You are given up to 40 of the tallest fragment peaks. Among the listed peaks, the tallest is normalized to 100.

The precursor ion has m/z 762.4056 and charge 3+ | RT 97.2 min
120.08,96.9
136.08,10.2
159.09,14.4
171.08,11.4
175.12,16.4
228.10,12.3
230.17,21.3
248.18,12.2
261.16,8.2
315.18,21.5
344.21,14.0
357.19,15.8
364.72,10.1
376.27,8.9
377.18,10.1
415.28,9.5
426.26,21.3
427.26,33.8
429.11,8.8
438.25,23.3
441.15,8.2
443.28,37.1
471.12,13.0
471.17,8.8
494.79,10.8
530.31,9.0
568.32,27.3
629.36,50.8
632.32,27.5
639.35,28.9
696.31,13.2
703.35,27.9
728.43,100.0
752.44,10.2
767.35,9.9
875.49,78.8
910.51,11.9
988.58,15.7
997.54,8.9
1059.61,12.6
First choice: (tmt)-NVWVFLATSGTLAGIM(ox)GM(ox)R
Confidence in the match: probable
Mods: a TMT 6/10/11-plex tag on the N-terminus, oxidation on M16 and oxidation on M18; Mass error: +1.7 ppm; Intensity explained: 62%; Cleavages seen: 10 of 18; Organism: Mus musculus; Neutral mass: 2284.195 Da
Assignments: 120.08 imm. F; 159.09 imm. W; 175.12 y1; 230.17 cleaved tag; 261.16 FL internal; 344.21 b1; 415.28 a2; 443.28 b2; 629.36 b3; 632.32 y6-64; 696.31 y6; 703.35 y7-64; 728.43 b4; 767.35 y7; 875.49 b5; 988.58 b6; 1059.61 b7

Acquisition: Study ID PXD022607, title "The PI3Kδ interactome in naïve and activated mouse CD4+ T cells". The analysed material came from Mus musculus. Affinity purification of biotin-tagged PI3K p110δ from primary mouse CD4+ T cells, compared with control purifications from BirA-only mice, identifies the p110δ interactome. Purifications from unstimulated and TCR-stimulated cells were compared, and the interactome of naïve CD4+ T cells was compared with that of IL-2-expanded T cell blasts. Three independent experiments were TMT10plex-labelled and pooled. Experimental condition: material: CD4+ T cell blasts; extract: streptavidin affinity purification; mixed: p110δ-AviTag vs control pull-down, unstimulated vs TCR-stimulated. Protease: trypsin. Mass spectrometer Q Exactive Plus, fragmentation HCD.